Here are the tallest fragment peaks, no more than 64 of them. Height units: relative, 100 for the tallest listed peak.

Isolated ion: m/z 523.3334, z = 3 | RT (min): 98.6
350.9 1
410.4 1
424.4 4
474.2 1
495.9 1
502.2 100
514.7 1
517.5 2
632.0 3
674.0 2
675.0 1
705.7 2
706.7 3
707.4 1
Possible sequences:
  [TMT6plex]-IK[TMT6plex]FPTM[Oxidation]K[TMT6plex] (confidence 0.90)
Calculated monoisotopic mass: 1566.9776 Da
Protein's organism: Homo sapiens
Order not shown by the fragments: I1-F3, P4-K7
Peaks accounted for:
424.4 → b3²⁺
517.5 → prec-H2O³⁺

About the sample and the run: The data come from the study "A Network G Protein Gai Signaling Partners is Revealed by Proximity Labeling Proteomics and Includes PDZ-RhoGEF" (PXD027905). The origin of the sample is Homo sapiens. Reduction with DTT, chloroacetamide alkylation, trypsin digestion, C18 desalting, TMT10plex labeling, pooled, high-pH reversed-phase fractionation into 8 fractions; nano-LC C18 50 cm, Orbitrap Fusion, multinotch SPS-MS3 quantitation. Peptides were produced with trypsin as the protease. Spectra were acquired by CID fragmentation; the instrument was Orbitrap Fusion. Fragments were measured at unit resolution, so match them within 0.5 m/z.